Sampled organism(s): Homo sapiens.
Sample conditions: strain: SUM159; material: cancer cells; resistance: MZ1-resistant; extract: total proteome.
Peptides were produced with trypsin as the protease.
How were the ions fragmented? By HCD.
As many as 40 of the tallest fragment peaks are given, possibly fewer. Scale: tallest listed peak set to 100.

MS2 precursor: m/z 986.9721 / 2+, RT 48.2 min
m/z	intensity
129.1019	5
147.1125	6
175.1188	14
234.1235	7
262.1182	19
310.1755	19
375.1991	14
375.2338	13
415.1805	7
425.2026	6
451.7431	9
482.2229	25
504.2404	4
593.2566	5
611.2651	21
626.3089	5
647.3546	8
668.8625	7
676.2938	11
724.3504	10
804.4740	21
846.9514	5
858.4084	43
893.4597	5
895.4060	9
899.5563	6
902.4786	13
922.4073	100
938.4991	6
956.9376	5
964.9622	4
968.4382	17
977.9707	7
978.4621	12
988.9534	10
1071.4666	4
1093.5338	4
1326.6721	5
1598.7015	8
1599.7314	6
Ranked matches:
#1 YTISQEAYDQRQDTVR, probability 90%
Modifications: none
Intensity explained: 15%
Backbone bonds with an ion: 4 of 15
Marked peaks:
y1: 175.1188
y3: 375.2338
y10++: 626.3089
y7: 902.4786
precursor-H2O++: 977.9707
precursor-NH3++: 978.4621
b9: 1071.4666
b13: 1598.7015